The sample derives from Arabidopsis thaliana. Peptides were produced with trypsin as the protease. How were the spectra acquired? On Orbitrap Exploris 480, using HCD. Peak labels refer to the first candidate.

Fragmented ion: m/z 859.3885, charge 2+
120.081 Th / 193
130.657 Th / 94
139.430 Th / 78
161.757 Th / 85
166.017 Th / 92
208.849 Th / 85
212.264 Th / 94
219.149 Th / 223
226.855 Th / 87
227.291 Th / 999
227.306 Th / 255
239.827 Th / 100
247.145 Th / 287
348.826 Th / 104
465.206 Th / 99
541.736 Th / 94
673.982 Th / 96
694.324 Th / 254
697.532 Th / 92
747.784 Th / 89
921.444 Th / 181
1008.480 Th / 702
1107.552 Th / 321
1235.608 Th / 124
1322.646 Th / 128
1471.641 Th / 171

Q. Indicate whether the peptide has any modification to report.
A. Affirmative: methylthio (MMTS) blocking on C3.

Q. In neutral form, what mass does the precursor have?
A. M = (m/z − 1.00728) × 2 = 1716.762 Da.

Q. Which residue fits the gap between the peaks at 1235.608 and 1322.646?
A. Gap of 87.038 observed, consistent with residue mass 87.032 for serine (S).

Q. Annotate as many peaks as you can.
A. 694.324: y6+ | 921.444: y8+ | 1008.480: y9+ | 1107.552: y10+ | 1235.608: y11+ | 1322.646: y12+ | 1471.641: y13+ | 247.145: b2+ | 219.149: a2+ | 120.081: immonium F

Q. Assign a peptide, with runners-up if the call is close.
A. VFC(+45.99)SQVSNLSTEMAR [0.99]

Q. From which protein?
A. Enhancer of mRNA-decapping protein 4 (VCS, Q9LTT8), residues 821 to 835 (shared; other genes: 3).

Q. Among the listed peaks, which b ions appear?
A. b2.